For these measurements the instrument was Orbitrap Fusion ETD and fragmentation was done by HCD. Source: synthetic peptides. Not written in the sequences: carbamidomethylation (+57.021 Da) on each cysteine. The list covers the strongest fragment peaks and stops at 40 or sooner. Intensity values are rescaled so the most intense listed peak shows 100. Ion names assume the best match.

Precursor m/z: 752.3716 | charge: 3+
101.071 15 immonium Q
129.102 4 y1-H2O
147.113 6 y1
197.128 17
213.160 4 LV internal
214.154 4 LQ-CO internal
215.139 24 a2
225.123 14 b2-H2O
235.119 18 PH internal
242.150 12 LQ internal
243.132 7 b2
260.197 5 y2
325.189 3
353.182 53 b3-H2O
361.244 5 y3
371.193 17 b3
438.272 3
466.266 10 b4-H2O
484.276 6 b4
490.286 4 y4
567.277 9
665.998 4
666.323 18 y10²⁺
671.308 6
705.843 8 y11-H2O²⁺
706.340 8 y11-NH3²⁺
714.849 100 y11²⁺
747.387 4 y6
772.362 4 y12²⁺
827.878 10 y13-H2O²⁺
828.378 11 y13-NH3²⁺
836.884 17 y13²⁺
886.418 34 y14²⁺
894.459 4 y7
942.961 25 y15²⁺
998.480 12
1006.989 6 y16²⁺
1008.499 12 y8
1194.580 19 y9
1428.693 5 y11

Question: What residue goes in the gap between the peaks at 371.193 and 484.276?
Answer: The gap equals 113.083 and corresponds to leucine or isoleucine (L/I), which has a residue mass of 113.084.

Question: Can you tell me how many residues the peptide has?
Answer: 18 residues long.

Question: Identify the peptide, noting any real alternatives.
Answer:
1. ELQLVEDPHWNFQEETLK | 99%

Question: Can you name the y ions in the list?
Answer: y1, y2, y3, y4, y6, y7, y8, y9, y10, y11, y12, y13, y14, y15 and y16.

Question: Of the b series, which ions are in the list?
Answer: b2, b3 and b4.

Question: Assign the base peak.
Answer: m/z 714.849 is identified as y11²⁺, representing the last 11 residues (PHWNFQEETLK), charge 2+.

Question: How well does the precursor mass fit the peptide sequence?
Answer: From the calculated m/z, 752.3708, an error of +1.0 ppm follows.